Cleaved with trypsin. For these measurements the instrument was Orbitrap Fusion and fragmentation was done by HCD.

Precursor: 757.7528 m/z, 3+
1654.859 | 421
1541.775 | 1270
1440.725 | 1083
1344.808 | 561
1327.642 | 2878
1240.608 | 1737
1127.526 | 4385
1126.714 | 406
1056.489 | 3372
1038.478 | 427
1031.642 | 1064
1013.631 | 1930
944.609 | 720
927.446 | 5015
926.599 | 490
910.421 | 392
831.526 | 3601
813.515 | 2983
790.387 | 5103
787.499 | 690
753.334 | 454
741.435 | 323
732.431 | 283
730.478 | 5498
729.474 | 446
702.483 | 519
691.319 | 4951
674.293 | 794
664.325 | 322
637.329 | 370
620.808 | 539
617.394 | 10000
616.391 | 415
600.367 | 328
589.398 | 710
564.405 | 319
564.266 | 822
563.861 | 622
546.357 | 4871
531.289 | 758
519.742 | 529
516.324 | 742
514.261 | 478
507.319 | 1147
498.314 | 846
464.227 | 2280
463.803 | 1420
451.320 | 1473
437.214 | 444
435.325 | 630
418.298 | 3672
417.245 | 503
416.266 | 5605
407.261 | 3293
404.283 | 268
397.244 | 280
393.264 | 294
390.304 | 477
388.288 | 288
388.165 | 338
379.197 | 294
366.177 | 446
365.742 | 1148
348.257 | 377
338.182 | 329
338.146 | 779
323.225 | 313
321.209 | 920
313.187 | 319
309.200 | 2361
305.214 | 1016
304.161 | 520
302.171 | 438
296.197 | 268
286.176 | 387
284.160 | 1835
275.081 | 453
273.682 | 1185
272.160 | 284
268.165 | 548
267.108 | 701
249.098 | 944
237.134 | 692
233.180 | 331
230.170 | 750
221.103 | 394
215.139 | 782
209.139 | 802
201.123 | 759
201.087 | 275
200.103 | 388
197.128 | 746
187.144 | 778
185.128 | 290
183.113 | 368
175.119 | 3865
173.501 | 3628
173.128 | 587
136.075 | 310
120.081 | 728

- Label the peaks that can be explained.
  173.128 int(LS-CO), 175.119 y1, 183.113 int(LS-H2O), 185.128 int(AL), 187.144 int(LT-CO), 197.128 int(LT-H2O), 200.103 int(QA), 201.087 int(AE), 201.123 int(LS), 209.139 int(HV-CO), 215.139 int(LT), 237.134 int(HV), 249.098 int(EH-H2O), 267.108 int(EH), 268.165 int(ALT-H2O), 272.160 int(SLA), 275.081 int(C[+57.0215]N), 284.160 int(TLS-H2O), 286.176 int(ALT), 302.171 int(TLS), 304.161 y2, 305.214 whole tag, 313.187 int(QAL), 338.146 int(AEH), 366.177 int(EHV), 388.165 int(C[+57.0215]NL), 390.304 a1, 417.245 y3, 418.298 b1, 437.214 int(AEHV), 464.227 y7 2+, 514.261 y4-NH3, 519.742 y8-H2O 2+, 531.289 y4, 546.357 b2, 564.266 y9 2+, 589.398 a3, 600.367 b3-NH3, 617.394 b3, 620.808 y10 2+, 664.325 y11 2+, 674.293 y5-NH3, 691.319 y5, 702.483 a4, 730.478 b4, 732.431 b11-H2O 2+, 741.435 b11 2+, 790.387 y6, 813.515 b5-H2O, 831.526 b5, 910.421 y7-NH3, 926.599 b6-H2O, 927.446 y7, 944.609 b6, 1013.631 b7-H2O, 1031.642 b7, 1038.478 y8-H2O, 1056.489 y8, 1126.714 b8-H2O, 1127.526 y9, 1240.608 y10, 1327.642 y11, 1344.808 b10, 1440.725 y12, 1541.775 y13, 1654.859 y14

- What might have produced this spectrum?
  [+304.2071]-LQALTLSLAEHVC[+57.0215]NLER
How sure: 99%

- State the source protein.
  PAXX, non-homologous end joining factor (Paxx, A0A0G2QC22), residues 143 to 159; it is shared, with other genes numbering 1.